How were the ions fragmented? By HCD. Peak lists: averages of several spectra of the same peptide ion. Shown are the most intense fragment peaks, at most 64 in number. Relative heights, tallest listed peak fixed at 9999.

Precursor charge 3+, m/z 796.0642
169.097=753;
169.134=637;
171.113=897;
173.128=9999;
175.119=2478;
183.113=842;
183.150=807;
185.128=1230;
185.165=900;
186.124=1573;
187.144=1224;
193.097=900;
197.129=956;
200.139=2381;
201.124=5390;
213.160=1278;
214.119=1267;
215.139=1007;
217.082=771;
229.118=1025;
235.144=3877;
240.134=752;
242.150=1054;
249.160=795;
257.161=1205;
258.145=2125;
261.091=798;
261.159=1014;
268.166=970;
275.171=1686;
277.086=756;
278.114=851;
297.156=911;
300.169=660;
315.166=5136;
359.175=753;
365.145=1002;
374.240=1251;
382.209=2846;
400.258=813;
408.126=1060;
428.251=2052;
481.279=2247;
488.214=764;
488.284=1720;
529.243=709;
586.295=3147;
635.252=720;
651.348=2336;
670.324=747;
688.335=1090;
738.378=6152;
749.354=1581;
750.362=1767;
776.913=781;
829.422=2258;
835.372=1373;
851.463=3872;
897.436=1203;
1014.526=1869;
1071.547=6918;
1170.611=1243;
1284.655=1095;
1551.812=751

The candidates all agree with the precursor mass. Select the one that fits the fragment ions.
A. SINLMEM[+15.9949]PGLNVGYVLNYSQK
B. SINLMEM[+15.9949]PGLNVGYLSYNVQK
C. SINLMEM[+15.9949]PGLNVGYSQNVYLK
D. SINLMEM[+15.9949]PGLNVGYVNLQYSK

Answer: B, SINLMEM[+15.9949]PGLNVGYLSYNVQK.

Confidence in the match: very strong, 98%
Peak identities: 275.171 = y2 | 374.240 = y3 | 488.284 = y4 | 651.348 = y5 | 738.378 = y6 | 851.463 = y7 | 1014.526 = y8 | 1071.547 = y9 | 1170.611 = y10 | 1284.655 = y11 | 1551.812 = y14 | 201.124 = b2 | 315.166 = b3 | 428.251 = b4 | 688.335 = b6 | 835.372 = b7 | 257.161 = y2-H2O | 258.145 = y2-NH3 | 183.113 = b2-H2O | 297.156 = b3-H2O | 670.324 = b6-H2O | 173.128 = a2 | 400.258 = a4 | 171.113 = int GL | 186.124 = int NV-CO | 214.119 = int NV | 261.091 = int ME | 268.166 = int PGL | 277.086 = int EM[+15.9949] | 278.114 = int YN | 359.175 = int NLM | 365.145 = int SYN | 382.209 = int PGLN | 408.126 = int MEM[+15.9949] | 481.279 = int PGLNV | 488.214 = int NLME